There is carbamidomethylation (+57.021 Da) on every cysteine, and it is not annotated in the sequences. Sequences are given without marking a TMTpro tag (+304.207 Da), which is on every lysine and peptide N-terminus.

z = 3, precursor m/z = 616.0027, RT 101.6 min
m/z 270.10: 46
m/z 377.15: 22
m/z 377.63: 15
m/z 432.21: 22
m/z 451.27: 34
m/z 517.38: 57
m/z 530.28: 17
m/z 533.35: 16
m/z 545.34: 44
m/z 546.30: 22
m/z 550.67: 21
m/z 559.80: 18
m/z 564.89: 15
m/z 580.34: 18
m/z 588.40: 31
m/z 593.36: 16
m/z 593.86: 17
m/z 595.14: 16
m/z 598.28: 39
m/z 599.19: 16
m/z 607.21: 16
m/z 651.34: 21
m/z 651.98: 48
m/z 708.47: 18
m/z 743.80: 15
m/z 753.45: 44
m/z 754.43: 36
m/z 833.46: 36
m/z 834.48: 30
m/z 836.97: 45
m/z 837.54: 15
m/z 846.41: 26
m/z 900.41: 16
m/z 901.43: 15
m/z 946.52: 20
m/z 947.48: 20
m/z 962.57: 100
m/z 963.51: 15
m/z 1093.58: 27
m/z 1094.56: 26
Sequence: DLWNLFHAIAADR (confidence 99%)
PTMs: only the fixed ones
Calculated mass: 1844.9858 Da
Precursor mass error: +0.3 ppm
Bond coverage: 7 of 12
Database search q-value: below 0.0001
Organism: Streptomyces formicae
Measured neutral mass: 1844.986 Da
Explained peaks:
377.15	y7++
432.21	y4
533.35	b2
545.34	y5
546.30	y5 M+1
651.34	b8++
743.80	b10++
753.45	y7
833.46	b4
900.41	y8
946.52	b5
1093.58	b6

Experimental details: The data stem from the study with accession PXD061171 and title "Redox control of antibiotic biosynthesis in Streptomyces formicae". The sample originates from Streptomyces formicae. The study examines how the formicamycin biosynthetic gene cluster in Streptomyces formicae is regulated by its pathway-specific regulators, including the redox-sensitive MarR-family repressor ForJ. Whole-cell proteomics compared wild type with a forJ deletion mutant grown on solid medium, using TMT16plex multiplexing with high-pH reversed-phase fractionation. Digestion: trypsin. The measurements used Orbitrap Eclipse as the mass spectrometer and CID for fragmentation. Low-resolution MS/MS; allow 0.5 m/z on fragment masses.